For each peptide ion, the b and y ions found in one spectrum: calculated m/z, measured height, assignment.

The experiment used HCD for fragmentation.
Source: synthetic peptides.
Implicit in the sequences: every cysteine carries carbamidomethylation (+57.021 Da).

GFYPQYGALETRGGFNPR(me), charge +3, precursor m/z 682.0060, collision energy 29
  205.097 | 6 [b2]
  368.160 | 3 [b3]
  459.749 | 7 [y8(2+)]
  524.270 | 2 [y9(2+)]
  580.812 | 3 [y10(2+)]
  616.331 | 2 [y11(2+)]
  644.841 | 19 [y12(2+)]
  661.342 | 1 [y6]
  726.373 | 37 [y13(2+)]
  790.402 | 18 [y14(2+)]
  838.929 | 100 [y15(2+)]
  920.460 | 8 [y16(2+)]

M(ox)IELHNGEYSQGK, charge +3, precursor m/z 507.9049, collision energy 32
  147.113 | 35 [y1]
  204.134 | 65 [y2]
  261.127 | 17 [b2]
  291.648 | 10 [y5(2+)]
  320.660 | 3 [b5(2+)]
  332.193 | 23 [y3]
  377.681 | 4 [b6(2+)]
  390.169 | 16 [b3]
  406.192 | 3 [b7(2+)]
  419.225 | 74 [y4]
  441.701 | 4 [y8(2+)]
  503.253 | 20 [b4]
  510.231 | 95 [y9(2+)]
  566.773 | 53 [y10(2+)]
  582.288 | 100 [y5]
  631.294 | 74 [y11(2+)]
  640.312 | 5 [b5]
  687.836 | 43 [y12(2+)]
  711.331 | 23 [y6]
  768.352 | 85 [y7]
  882.395 | 83 [y8]
  940.419 | 8 [b8]
  1019.454 | 14 [y9]

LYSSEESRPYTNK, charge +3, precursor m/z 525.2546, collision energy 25
  277.155 | 8 [b2]
  433.230 | 1 [y7(2+)]
  497.751 | 1 [y8(2+)]
  525.267 | 3 [y4]
  562.273 | 2 [y9(2+)]
  605.789 | 7 [y10(2+)]
  649.305 | 100 [y11(2+)]
  730.836 | 27 [y12(2+)]

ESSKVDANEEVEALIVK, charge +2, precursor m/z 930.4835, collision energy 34
  147.113 | 78 [y1]
  217.082 | 8 [b2]
  246.181 | 100 [y2]
  304.114 | 6 [b3]
  359.265 | 53 [y3]
  432.209 | 21 [b4]
  472.349 | 35 [y4]
  480.717 | 7 [b9(2+)]
  531.277 | 57 [b5]
  543.386 | 46 [y5]
  545.238 | 55 [b10(2+)]
  594.773 | 36 [b11(2+)]
  646.304 | 30 [b6]
  659.294 | 43 [b12(2+)]
  672.429 | 30 [y6]
  694.812 | 17 [b13(2+)]
  717.341 | 15 [b7]
  751.354 | 6 [b14(2+)]
  771.497 | 21 [y7]
  778.930 | 18 [y14(2+)]
  822.446 | 9 [y15(2+)]
  831.384 | 11 [b8]
  865.962 | 4 [y16(2+)]
  900.540 | 19 [y8]
  960.427 | 19 [b9]
  1029.583 | 17 [y9]
  1089.469 | 46 [b10]
  1143.626 | 26 [y10]
  1188.538 | 16 [b11]
  1214.663 | 29 [y11]
  1317.580 | 9 [b12]
  1329.690 | 79 [y12]
  1388.618 | 28 [b13]
  1428.758 | 37 [y13]
  1501.702 | 16 [b14]
  1614.786 | 3 [b15]

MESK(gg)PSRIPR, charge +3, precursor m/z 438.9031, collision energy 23
  261.090 | 14 [b2]
  363.224 | 6 [y6(2+)]
  484.293 | 4 [y7(2+)]
  527.809 | 100 [y8(2+)]
  592.331 | 70 [y9(2+)]

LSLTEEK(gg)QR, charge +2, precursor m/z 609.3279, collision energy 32
  175.119 | 12 [y1]
  201.123 | 25 [b2]
  303.178 | 7 [y2]
  415.255 | 3 [b4]
  452.728 | 15 [y6(2+)]
  509.270 | 8 [y7(2+)]
  545.315 | 17 [y3]
  552.786 | 6 [y8(2+)]
  674.358 | 35 [y4]
  803.401 | 54 [y5]
  904.448 | 100 [y6]
  1017.532 | 30 [y7]
  1104.564 | 28 [y8]

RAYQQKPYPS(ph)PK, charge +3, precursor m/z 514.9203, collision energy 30
  147.113 | 9 [y1]
  228.146 | 6 [b2]
  244.166 | 63 [y2]
  260.137 | 10 [b4(2+)]
  324.167 | 2 [b5(2+)]
  384.670 | 12 [y6(2+)]
  388.214 | 6 [b6(2+)]
  391.209 | 36 [b3]
  436.741 | 10 [b7(2+)]
  448.717 | 3 [y7(2+)]
  508.217 | 25 [y4]
  518.272 | 18 [b8(2+)]
  519.267 | 78 [b4]
  566.799 | 3 [b9(2+)]
  647.326 | 100 [b5]
  768.333 | 71 [y6]
  775.421 | 32 [b6]
  896.428 | 3 [y7]
  1035.537 | 4 [b8]

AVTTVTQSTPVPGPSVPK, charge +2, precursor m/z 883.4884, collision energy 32
  147.113 | 4 [y1]
  171.113 | 11 [b2]
  244.166 | 38 [y2]
  272.160 | 7 [b3]
  373.208 | 10 [b4]
  472.277 | 9 [b5]
  527.319 | 8 [y5]
  573.324 | 8 [b6]
  584.340 | 2 [y6]
  681.393 | 100 [y7]
  701.383 | 2 [b7]
  788.415 | 2 [b8]
  877.514 | 54 [y9]
  978.562 | 18 [y10]
  1065.594 | 24 [y11]
  1193.652 | 10 [y12]
  1294.700 | 37 [y13]
  1393.769 | 4 [y14]

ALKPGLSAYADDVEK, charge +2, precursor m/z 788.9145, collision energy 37
  147.113 | 37 [y1]
  185.128 | 12 [b2]
  276.155 | 32 [y2]
  313.223 | 3 [b3]
  375.224 | 23 [y3]
  410.276 | 7 [b4]
  490.251 | 30 [y4]
  580.382 | 6 [b6]
  605.278 | 28 [y5]
  632.806 | 8 [y12(2+)]
  667.414 | 2 [b7]
  676.315 | 46 [y6]
  696.854 | 13 [y13(2+)]
  738.451 | 6 [b8]
  839.378 | 36 [y7]
  910.415 | 21 [y8]
  997.447 | 37 [y9]
  1110.531 | 12 [y10]
  1167.553 | 23 [y11]
  1202.605 | 5 [b12]
  1264.606 | 100 [y12]

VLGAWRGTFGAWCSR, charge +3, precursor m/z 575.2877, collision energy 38
  175.119 | 12 [y1]
  213.160 | 10 [b2]
  262.151 | 4 [y2]
  270.181 | 2 [b3]
  422.182 | 5 [y3]
  599.283 | 2 [y10(2+)]
  608.261 | 7 [y4]
  679.298 | 3 [y5]
  692.322 | 6 [y11(2+)]
  727.841 | 5 [y12(2+)]
  736.320 | 9 [y6]
  756.352 | 100 [y13(2+)]
  812.894 | 28 [y14(2+)]
  984.436 | 3 [y8]
  1041.457 | 16 [y9]

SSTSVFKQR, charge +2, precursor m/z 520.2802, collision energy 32
  175.071 | 20 [b2]
  175.119 | 15 [y1]
  276.119 | 2 [b3]
  289.674 | 6 [y4(2+)]
  303.178 | 15 [y2]
  339.208 | 8 [y5(2+)]
  363.151 | 5 [b4]
  382.724 | 24 [y6(2+)]
  431.272 | 28 [y3]
  433.248 | 46 [y7(2+)]
  462.219 | 2 [b5]
  476.764 | 26 [y8(2+)]
  578.341 | 100 [y4]
  677.409 | 44 [y5]
  764.441 | 71 [y6]
  865.489 | 41 [y7]
  952.521 | 3 [y8]

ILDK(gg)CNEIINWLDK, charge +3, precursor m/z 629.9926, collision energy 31
  147.113 | 7 [y1]
  227.175 | 28 [b2]
  262.140 | 18 [y2]
  342.202 | 5 [b3]
  375.224 | 15 [y3]
  394.719 | 3 [y6(2+)]
  429.711 | 2 [b6(2+)]
  451.261 | 2 [y7(2+)]
  494.232 | 12 [b7(2+)]
  550.774 | 3 [b8(2+)]
  561.303 | 19 [y4]
  584.340 | 3 [b4]
  652.819 | 1 [y10(2+)]
  675.346 | 52 [y5]
  757.377 | 2 [b11(2+)]
  773.888 | 11 [y11(2+)]
  788.430 | 100 [y6]
  831.401 | 29 [y12(2+)]
  858.414 | 4 [b6]
  887.943 | 20 [y13(2+)]
  901.514 | 40 [y7]
  987.456 | 29 [b7]
  1030.557 | 9 [y8]
  1100.541 | 9 [b8]
  1144.600 | 8 [y9]
  1304.630 | 8 [y10]

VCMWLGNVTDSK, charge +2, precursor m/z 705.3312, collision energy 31
  147.113 | 5 [y1]
  234.145 | 15 [y2]
  260.106 | 100 [b2]
  349.172 | 9 [y3]
  391.147 | 26 [b3]
  450.219 | 24 [y4]
  549.288 | 5 [y5]
  577.226 | 8 [b4]
  655.797 | 1 [y11(2+)]
  663.331 | 12 [y6]
  690.310 | 5 [b5]
  720.352 | 93 [y7]
  833.436 | 72 [y8]
  1019.516 | 59 [y9]
  1150.556 | 57 [y10]
  1310.587 | 3 [y11]